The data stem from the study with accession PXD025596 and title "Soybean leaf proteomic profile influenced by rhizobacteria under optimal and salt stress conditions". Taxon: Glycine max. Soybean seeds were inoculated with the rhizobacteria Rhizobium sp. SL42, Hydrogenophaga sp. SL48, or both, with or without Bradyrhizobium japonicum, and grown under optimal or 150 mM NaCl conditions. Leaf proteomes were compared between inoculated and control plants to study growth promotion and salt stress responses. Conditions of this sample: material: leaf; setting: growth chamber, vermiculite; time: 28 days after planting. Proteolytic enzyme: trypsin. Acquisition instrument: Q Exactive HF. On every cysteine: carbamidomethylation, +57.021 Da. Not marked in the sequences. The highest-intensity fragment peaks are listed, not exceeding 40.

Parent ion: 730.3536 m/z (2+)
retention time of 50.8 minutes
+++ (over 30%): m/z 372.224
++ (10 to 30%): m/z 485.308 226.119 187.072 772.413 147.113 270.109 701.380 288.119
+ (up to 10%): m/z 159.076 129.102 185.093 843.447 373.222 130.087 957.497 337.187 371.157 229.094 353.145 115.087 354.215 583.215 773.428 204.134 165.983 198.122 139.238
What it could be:
* DATTNNAATDLPQK [0.99]
PTMs: none
Formula: C59H98N18O25
Backbone bonds with an ion: 9 of 13
Protein's organism: Glycine max
Assigned peaks: 129.102 (y1-H2O), 130.087 (y1-NH3), 147.113 (y1), 159.076 (a2), 187.072 (b2), 198.122 (PQ-CO internal), 226.119 (PQ internal), 229.094 (NN internal), 270.109 (b3-H2O), 288.119 (b3), 354.215 (y3-H2O), 371.157 (b4-H2O), 372.224 (y3), 485.308 (y4), 701.380 (y6), 772.413 (y7), 843.447 (y8), 957.497 (y9)